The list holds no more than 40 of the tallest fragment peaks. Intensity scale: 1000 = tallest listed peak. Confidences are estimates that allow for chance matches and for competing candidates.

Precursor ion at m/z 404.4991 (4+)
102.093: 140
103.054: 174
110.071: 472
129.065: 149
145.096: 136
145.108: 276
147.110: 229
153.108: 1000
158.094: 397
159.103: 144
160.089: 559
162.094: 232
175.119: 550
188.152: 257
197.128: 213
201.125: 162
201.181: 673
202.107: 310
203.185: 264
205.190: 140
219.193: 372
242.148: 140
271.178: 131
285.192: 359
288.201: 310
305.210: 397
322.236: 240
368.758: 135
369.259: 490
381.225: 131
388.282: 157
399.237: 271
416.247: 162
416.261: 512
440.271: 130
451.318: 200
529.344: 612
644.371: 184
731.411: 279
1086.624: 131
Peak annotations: 158.094 (y1-NH3), 175.119 (y1), 271.178 (y2-NH3), 288.201 (y2), 305.210 (cleaved tag), 369.259 (b1++), 399.237 (y3-NH3), 416.261 (y3), 529.344 (y4), 644.371 (y5)
Best candidate: [+304.2054]-K[+304.2054]FSDIQIR
Chance of being right: 0.99
Chemical formula: C59[13C]14H123N19[15N]2O19
Intensity explained: 33%
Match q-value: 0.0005
Protein: C-1-tetrahydrofolate synthase, cytoplasmic (Mthfd1, Q922D8)
Protein's organism: Mus musculus

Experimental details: The sample originates from Mus musculus. Cell pellets after 24 h inhibitor or DMSO treatment; tryptic digestion, iTRAQ 8-plex labelling, peptide fractionation, LC-MS/MS on TripleTOF 5600, quantification with ProteinPilot. Conditions of this sample: material: cultured fibroblast cells; time: 24 h treatment; medium: DMEM with 10% fetal bovine serum; mixed in run: normal NIH-3T3 and Ras-transformed NIH-3T3 cells treated with vehicle (DMSO), geldanamycin, PU-H71 or pochoxime A. The enzyme used for digestion was trypsin. Data were collected on TripleTOF 5600.